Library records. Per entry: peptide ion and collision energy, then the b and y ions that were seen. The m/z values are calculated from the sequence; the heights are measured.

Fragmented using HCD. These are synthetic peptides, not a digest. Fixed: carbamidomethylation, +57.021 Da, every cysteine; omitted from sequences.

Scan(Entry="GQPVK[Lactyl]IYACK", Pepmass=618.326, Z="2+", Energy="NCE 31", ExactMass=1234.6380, data=[(147.113, 36, "y_1+"), (186.087, 100, "b_2+"), (283.140, 8, "b_3+"), (378.181, 1, "y_3+"), (382.208, 6, "b_4+"), (525.786, 1, "y_8++"), (582.325, 11, "b_5+"), (695.409, 1, "b_6+"), (953.512, 23, "y_7+")])

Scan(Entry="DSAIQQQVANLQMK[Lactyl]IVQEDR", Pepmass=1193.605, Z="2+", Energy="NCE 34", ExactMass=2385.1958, data=[(175.119, 100, "y_1+"), (203.066, 10, "b_2+"), (274.103, 66, "b_3+"), (290.146, 33, "y_2+"), (387.187, 25, "b_4+"), (419.188, 31, "y_3+"), (515.246, 11, "b_5+"), (547.247, 35, "y_4+"), (643.305, 16, "b_6+"), (646.315, 69, "y_5+"), (759.400, 41, "y_6+"), (870.432, 11, "b_8+"), (959.516, 36, "y_7+"), (1090.556, 48, "y_8+"), (1136.092, 20, "y_19++"), (1168.596, 10, "b_11+"), (1218.615, 57, "y_9+"), (1331.699, 42, "y_10+"), (1445.742, 52, "y_11+"), (1516.779, 96, "y_12+"), (1615.847, 45, "y_13+"), (1743.906, 23, "y_14+"), (1871.964, 13, "y_15+")])

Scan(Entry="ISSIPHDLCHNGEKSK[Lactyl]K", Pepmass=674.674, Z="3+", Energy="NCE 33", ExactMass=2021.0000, data=[(147.113, 25, "y_1+"), (201.123, 82, "b_2+"), (288.155, 15, "b_3+"), (347.229, 70, "y_2+"), (401.239, 11, "b_4+"), (434.261, 61, "y_3+"), (691.398, 60, "y_5+"), (748.420, 100, "y_6+")])

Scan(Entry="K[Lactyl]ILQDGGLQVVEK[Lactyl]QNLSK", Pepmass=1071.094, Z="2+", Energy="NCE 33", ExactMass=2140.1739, data=[(147.113, 13, "y_1+"), (234.145, 22, "y_2+"), (314.207, 100, "b_2+"), (347.229, 13, "y_3+"), (427.292, 43, "b_3+"), (461.272, 32, "y_4+"), (555.350, 8, "b_4+"), (589.330, 34, "y_5+"), (670.377, 10, "b_5+"), (784.420, 15, "b_7+"), (789.446, 44, "y_6+"), (897.504, 7, "b_8+"), (918.489, 67, "y_7+"), (1017.557, 63, "y_8+"), (1025.563, 4, "b_9+"), (1116.626, 36, "y_9+"), (1124.631, 6, "b_10+"), (1244.684, 30, "y_10+"), (1352.742, 2, "b_12+"), (1357.769, 10, "y_11+"), (1414.790, 13, "y_12+"), (1471.812, 33, "y_13+"), (1586.838, 34, "y_14+"), (1714.897, 11, "y_15+"), (1827.981, 13, "y_16+")])